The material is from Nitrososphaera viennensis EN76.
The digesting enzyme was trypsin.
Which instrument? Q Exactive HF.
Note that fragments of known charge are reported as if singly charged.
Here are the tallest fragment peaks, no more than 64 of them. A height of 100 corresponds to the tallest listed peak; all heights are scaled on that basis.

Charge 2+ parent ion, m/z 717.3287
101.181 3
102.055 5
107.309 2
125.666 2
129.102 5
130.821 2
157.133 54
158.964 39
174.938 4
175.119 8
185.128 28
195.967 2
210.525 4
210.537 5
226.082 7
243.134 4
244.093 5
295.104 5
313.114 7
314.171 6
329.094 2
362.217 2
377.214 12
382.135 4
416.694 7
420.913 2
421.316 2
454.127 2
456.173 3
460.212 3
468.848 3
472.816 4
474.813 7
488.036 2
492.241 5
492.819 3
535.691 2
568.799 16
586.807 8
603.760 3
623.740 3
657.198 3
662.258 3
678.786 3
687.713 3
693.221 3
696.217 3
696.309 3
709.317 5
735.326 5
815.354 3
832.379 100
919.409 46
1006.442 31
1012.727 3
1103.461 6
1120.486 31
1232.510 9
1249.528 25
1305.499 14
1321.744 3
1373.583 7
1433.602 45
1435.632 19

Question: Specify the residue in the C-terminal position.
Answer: R, that is, arginine.

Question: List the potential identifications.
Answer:
- AIENSSPNEDTTR | high, 99%

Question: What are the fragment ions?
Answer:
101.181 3 n/a
102.055 5 imm. E
107.309 2 n/a
125.666 2 n/a
129.102 5 n/a
130.821 2 n/a
157.133 54 a2
158.964 39 n/a
174.938 4 n/a
175.119 8 y1
185.128 28 b2
195.967 2 n/a
210.525 4 n/a
210.537 5 n/a
226.082 7 internal EN-H2O
243.134 4 internal IE
244.093 5 internal EN
295.104 5 n/a
313.114 7 n/a
314.171 6 b3
329.094 2 n/a
362.217 2 n/a
377.214 12 y3
382.135 4 n/a
416.694 7 y7 2+
420.913 2 n/a
421.316 2 n/a
454.127 2 n/a
456.173 3 internal PNED
460.212 3 y8 2+
468.848 3 n/a
472.816 4 n/a
474.813 7 n/a
488.036 2 n/a
492.241 5 y4
492.819 3 n/a
535.691 2 n/a
568.799 16 n/a
586.807 8 n/a
603.760 3 n/a
623.740 3 n/a
657.198 3 n/a
662.258 3 n/a
678.786 3 n/a
687.713 3 n/a
693.221 3 n/a
696.217 3 n/a
696.309 3 n/a
709.317 5 n/a
735.326 5 y6
815.354 3 y7-NH3
832.379 100 y7
919.409 46 y8
1006.442 31 y9
1012.727 3 n/a
1103.461 6 y10-NH3
1120.486 31 y10
1232.510 9 y11-NH3
1249.528 25 y11
1305.499 14 n/a
1321.744 3 n/a
1373.583 7 n/a
1433.602 45 n/a
1435.632 19 n/a

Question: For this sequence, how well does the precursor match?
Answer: A theoretical m/z of 717.3288 puts the error at -0.1 ppm.

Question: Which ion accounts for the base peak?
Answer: m/z 832.379 = y7; the last 7 residues (PNEDTTR), charge 1+.